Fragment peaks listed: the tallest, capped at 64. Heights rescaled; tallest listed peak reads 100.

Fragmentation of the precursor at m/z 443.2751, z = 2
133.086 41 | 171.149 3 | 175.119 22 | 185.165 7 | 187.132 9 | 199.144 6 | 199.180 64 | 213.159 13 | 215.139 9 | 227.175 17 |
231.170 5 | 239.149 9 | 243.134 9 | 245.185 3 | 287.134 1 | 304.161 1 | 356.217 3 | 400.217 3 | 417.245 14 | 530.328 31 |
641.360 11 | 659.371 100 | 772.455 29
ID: LLELLER
Match probability: 35%
Alternative assignments: LLELIER 30%; LLEILER 30%
These differ only by I and L, which have the same mass.
Neutral mass: 884.536 Da
Peaks accounted for for the leading candidate: 659.371 = y5; 199.180 = a2; 530.328 = y4; 772.455 = y6; 175.119 = y1; 227.175 = b2; 417.245 = y3; 641.360 = y5-H2O; 243.134 = LE internal; 215.139 = LE-CO internal; 356.217 = b3; 400.217 = y3-NH3; 304.161 = y2; 287.134 = y2-NH3

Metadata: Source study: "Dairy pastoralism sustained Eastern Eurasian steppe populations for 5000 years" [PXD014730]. Sample details: organism: Homo sapiens (ancient); material: dental calculus; extract: demineralized, SP3 protein extraction. Cleaved with trypsin. Spectra were acquired on Q Exactive.